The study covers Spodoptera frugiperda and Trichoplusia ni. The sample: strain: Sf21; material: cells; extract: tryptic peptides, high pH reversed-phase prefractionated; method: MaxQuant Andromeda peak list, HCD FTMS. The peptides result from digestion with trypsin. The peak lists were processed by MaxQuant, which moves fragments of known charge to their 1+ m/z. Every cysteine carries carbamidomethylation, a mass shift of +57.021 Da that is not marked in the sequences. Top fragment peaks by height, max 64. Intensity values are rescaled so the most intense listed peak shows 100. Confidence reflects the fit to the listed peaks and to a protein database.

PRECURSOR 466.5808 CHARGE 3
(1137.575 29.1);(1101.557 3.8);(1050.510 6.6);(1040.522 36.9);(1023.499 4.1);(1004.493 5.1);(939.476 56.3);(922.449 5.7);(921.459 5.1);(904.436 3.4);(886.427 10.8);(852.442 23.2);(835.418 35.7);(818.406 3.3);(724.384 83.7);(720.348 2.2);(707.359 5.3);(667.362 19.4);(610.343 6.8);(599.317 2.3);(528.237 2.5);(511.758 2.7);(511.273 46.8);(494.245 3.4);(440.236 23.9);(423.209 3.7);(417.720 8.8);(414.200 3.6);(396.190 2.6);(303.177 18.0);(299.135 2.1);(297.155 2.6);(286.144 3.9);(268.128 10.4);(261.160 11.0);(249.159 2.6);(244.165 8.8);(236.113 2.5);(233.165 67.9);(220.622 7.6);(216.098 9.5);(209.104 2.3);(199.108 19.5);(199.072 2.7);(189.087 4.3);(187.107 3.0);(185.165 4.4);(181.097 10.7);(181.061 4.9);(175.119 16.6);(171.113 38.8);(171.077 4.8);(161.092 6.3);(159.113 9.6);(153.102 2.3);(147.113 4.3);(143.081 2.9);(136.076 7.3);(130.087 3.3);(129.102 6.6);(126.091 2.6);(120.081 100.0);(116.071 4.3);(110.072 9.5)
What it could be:
  LFPTSQGGVAHQR [firm, 99%]
Elemental formula: C61H96N20O18 | Calculated monoisotopic mass: 1396.7211 Da | Bond coverage: 11 of 12 | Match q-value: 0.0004 | From protein: NADH dehydrogenase [ubiquinone] 1 beta subcomplex subunit 9 (LOC118277210, A0A2H1WY34) | Protein positions: 81-93 | Organism: Spodoptera frugiperda | Precursor neutral mass: 1396.721 Da | Stretches of unproven order: L1-F2
Marked peaks: 110.072 immonium H; 120.081 immonium F; 161.092 internal TS-CO; 171.077 internal TS-H2O; 171.113 internal VA; 175.119 y(1); 181.097 internal PT-H2O; 189.087 internal TS; 199.108 internal PT; 209.104 internal AH; 216.098 internal SQ; 220.622 y(3)++; 233.165 a(2); 261.160 b(2); 303.177 y(2); 414.200 internal PTSQ; 423.209 y(3)-NH3; 440.236 y(3); 494.245 y(4)-NH3; 511.273 y(4); 511.758 y(10)-H2O++; 528.237 internal PTSQGG; 610.343 y(5); 667.362 y(6); 707.359 y(7)-NH3; 724.384 y(7); 835.418 y(8)-NH3; 852.442 y(8); 921.459 y(9)-H2O; 922.449 y(9)-NH3; 939.476 y(9); 1023.499 y(10)-NH3; 1040.522 y(10); 1137.575 y(11)